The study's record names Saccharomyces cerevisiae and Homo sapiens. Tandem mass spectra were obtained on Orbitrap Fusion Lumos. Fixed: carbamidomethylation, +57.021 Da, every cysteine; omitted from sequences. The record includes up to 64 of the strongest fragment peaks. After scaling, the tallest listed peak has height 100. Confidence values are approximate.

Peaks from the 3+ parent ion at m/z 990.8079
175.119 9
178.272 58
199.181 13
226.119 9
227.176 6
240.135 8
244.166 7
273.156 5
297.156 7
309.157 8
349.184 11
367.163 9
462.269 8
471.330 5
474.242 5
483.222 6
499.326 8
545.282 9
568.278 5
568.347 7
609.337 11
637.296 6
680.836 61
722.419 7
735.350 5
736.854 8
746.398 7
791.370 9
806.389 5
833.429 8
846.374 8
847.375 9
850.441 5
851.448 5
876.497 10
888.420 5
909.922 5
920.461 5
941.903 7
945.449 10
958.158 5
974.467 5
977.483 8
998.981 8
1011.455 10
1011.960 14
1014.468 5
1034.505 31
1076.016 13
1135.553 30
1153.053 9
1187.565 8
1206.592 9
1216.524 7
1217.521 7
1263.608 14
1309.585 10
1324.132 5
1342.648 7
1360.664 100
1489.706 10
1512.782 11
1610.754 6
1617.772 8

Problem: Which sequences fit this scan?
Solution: LLGSKS(ph)PGPGPGPGAGAEPGATGGSSHFISSR - 0.98

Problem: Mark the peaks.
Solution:
y1	175.119
y3	349.184
y4	462.269
y5	609.337
y6	746.398
y7	833.429
y8	920.461
y9	977.483
y10	1034.505
y11	1135.553
y11^2	568.278
y12	1206.592
y13	1263.608
y14	1360.664
y14^2	680.836
y15	1489.706
y17	1617.772
y22^2	998.981
y24^2	1076.016
y26^2	1153.053
b2	227.176
b5	499.326
b10	974.467
b18	1610.754
y14-H2O	1342.648
y27-H3PO4^2	1187.565
b6-H3PO4	568.347
b8-H3PO4	722.419
b10-H3PO4	876.497
b18-H3PO4	1512.782
b21-NH3^2	909.922
a2	199.181
a5	471.330
parent-H3PO4^3	958.158
internal-PGA	226.119
internal-GSK	273.156
internal-PGPG	309.157
internal-PGAGAE	483.222

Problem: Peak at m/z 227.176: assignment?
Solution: The peak at m/z 227.176 belongs to b2, i.e. the first 2 residues (LL), charge 1+.